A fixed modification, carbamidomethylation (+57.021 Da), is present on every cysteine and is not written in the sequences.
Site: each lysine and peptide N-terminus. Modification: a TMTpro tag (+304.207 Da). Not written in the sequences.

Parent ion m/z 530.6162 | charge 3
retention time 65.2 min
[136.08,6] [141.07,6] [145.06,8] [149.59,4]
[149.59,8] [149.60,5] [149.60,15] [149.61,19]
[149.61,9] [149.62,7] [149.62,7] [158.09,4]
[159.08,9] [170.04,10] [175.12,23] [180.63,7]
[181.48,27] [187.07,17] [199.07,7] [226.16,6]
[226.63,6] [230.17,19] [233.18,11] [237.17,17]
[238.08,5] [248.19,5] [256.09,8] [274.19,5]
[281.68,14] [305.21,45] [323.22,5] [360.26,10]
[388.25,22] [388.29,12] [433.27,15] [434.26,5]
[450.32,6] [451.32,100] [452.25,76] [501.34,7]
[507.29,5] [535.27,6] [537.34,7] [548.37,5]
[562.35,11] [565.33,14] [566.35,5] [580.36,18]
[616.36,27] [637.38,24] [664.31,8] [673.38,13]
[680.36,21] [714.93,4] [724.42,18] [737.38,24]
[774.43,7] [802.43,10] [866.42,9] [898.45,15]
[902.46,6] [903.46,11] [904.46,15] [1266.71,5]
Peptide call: M(+15.99)IDGESGEK (99%)
Precursor mass error: +0.3 ppm; Bonds covered: 8 of 8; Residues whose order the peaks leave open: none
Matched peaks: 451.32 [y1]; 452.25 [b1]; 305.21 [cleaved tag]; 616.36 [b3-CH4SO]; 637.38 [y3]; 737.38 [b4]; 680.36 [b3]; 580.36 [y2]; 724.42 [y4]; 281.68 [y2-H2O^2]; 565.33 [b2]; 673.38 [b4-CH4SO]; 562.35 [y2-H2O]; 802.43 [b5-CH4SO]; 866.42 [b5]; 537.34 [a2]; 501.34 [b2-CH4SO]; 226.16 [y1^2]

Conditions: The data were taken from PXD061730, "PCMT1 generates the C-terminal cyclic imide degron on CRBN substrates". The study covers Homo sapiens and Mus musculus. Urea lysis, reduction and alkylation, methanol-chloroform precipitation, Lys-C/trypsin digestion, TMTpro 16-plex labelling, high-pH reverse-phase fractionation into 20 pooled fractions, LC-MS/MS on an Orbitrap Eclipse. Sample conditions: run type: fraction series; material: hippocampus; tmt channels: wild type and Crbn knockout mice (4 each); fraction: 14. Protease used: trypsin. Spectra were acquired by HCD fragmentation; the instrument was Orbitrap Eclipse.